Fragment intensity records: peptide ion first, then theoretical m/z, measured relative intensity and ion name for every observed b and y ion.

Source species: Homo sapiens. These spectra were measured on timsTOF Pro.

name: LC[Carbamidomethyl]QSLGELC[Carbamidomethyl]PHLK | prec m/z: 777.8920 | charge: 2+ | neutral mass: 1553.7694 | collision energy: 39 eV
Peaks
274.122 85 (b2)
494.309 39 (y4)
654.339 100 (y5)
767.423 63 (y6)
788.361 33 (b7)
896.466 47 (y7)
953.487 77 (y8)
1061.475 72 (b9)
1066.571 48 (y9)
1153.603 36 (y10)
1281.662 55 (y11)

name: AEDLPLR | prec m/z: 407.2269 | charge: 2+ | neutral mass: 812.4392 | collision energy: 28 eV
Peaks
316.114 88 (b3)
385.256 90 (y3)
498.340 74 (y4)
613.367 100 (y5)
742.409 78 (y6)

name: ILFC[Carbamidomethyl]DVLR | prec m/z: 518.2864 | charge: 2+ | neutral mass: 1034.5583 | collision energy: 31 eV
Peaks
288.203 36 (y2)
387.271 20 (y3)
502.298 31 (y4)
662.329 90 (y5)
748.370 29 (b6)
809.397 100 (y6)
922.482 24 (y7)

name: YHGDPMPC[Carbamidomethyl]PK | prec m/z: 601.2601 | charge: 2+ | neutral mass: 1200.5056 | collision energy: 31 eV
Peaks
244.166 45 (y2)
301.130 62 (b2)
473.178 100 (b4)
501.249 76 (y4)
570.231 42 (b5)
632.289 77 (y5)
701.271 48 (b6)
729.342 76 (y6)
901.391 43 (y8)
958.355 76 (b8)

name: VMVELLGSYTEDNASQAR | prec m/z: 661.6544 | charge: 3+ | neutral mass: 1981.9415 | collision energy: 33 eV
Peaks
231.116 65 (b2)
459.227 48 (b4)
461.247 47 (y4)
496.226 80 (y9++)
532.284 36 (y5)
572.311 40 (b5)
646.327 34 (y6)
685.395 37 (b6)
742.417 27 (b7)
761.354 100 (y7)
829.449 40 (b8)
876.924 62 (y16++)
890.396 66 (y8)
991.444 51 (y9)
992.512 16 (b9)
1154.507 57 (y10)
1298.561 11 (y12)